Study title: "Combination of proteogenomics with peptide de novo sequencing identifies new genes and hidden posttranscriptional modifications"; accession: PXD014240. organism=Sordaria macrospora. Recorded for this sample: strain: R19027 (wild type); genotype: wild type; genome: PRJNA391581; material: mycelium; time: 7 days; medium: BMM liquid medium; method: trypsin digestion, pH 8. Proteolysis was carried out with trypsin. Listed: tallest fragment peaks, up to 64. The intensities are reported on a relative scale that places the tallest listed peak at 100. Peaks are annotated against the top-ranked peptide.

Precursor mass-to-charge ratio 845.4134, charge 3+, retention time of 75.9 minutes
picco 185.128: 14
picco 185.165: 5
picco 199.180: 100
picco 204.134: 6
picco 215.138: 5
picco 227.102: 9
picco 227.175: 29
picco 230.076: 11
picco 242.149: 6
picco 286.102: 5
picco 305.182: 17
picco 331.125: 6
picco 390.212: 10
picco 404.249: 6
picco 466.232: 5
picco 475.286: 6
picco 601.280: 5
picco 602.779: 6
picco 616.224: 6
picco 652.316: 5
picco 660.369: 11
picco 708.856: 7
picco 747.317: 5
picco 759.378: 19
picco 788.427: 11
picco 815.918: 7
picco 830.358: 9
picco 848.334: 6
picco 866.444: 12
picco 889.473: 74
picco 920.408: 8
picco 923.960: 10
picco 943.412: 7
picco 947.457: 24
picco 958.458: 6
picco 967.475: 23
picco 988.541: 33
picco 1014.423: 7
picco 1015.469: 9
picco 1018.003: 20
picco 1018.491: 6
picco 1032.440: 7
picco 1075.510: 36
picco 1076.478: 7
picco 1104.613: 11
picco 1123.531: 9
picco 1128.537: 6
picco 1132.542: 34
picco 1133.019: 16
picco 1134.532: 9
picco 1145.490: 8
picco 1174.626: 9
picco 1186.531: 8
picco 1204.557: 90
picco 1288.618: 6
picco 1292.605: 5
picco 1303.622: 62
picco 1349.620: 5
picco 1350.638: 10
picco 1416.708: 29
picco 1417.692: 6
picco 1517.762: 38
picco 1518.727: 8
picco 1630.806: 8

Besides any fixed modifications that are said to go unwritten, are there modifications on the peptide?
Yep: carbamidomethylation on C6.

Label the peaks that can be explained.
y3 at 305.18, y4 at 404.25, y5 at 475.29, y7 at 660.37, y8 at 788.43, y9 at 889.47, y10 at 988.54, y11 at 1174.63, b2 at 185.13, b9 at 1032.44, b9-H2O at 1014.42, internal-AAV at 242.15

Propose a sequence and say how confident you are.
- AIIQDC(+57.02)EDSLTNWVTQNAAVSAK | 0.99

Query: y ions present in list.
y3, y4, y5, y7, y8, y9, y10 and y11.

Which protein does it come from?
Sphingolipid long chain base-responsive protein LSP1 (SMACR_08062, A0A8S8ZRQ6), residues 253 to 275.